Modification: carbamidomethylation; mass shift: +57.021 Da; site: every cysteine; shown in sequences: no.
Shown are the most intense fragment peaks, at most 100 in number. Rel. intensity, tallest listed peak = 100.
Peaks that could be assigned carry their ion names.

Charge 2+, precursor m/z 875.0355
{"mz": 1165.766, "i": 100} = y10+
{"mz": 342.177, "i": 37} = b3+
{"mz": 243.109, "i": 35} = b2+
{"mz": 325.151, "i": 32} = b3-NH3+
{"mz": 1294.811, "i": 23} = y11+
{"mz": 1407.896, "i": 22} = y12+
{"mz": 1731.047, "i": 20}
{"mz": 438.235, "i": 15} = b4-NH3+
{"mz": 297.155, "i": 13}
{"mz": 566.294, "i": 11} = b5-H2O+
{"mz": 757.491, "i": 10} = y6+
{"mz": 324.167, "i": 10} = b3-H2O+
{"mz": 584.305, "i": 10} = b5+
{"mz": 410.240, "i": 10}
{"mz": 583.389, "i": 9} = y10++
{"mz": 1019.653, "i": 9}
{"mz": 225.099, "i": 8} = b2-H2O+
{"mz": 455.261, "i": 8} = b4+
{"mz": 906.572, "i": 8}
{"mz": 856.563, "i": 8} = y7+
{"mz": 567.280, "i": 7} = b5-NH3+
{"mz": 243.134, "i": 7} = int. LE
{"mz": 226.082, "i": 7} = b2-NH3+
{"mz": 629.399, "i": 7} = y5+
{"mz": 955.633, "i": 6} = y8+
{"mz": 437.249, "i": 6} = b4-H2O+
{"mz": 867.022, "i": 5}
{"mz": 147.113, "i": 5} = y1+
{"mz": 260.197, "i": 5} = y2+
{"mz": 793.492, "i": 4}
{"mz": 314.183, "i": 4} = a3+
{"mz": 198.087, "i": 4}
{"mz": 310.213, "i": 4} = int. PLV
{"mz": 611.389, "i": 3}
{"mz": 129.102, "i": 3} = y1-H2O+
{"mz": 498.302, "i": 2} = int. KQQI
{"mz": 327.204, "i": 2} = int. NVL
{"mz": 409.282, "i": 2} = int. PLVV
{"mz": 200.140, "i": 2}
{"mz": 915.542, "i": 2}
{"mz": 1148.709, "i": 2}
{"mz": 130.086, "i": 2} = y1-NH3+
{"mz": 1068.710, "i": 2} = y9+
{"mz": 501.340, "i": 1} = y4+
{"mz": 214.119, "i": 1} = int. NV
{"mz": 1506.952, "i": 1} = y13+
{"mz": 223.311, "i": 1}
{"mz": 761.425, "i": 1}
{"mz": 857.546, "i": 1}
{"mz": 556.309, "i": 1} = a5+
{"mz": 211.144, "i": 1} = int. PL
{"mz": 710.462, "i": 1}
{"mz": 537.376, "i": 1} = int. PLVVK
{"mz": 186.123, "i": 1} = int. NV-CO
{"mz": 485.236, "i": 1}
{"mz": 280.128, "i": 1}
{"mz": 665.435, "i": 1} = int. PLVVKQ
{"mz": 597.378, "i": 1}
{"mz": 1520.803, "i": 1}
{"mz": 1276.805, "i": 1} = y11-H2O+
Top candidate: QNVLEPLVVKQQIIK
Chance of being right: 99%
Chemical formula: C80H141N21O22
Monoisotopic mass: 1748.0560 Da
Error: +0.3 ppm
Share of listed intensity explained: 82%
Bonds covered: 12 of 14
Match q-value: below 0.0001
Protein match: Archaeal thermosome (ths5, A0A060HJE7)
Protein positions: 497-511
Protein's organism: Nitrososphaera viennensis
Precursor neutral mass: 1748.056 Da

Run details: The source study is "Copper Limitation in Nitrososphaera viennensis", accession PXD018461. Source species: Nitrososphaera viennensis EN76. Sample conditions: strain: EN76; material: cells; treatment: copper limitation (TETA chelator); time: 13 days; extract: TRIzol protein extract. Cleaved with trypsin. The experiment used Q Exactive Plus as its mass spectrometer. Fragment peaks have been charge-reduced to 1+ wherever their charge could be determined.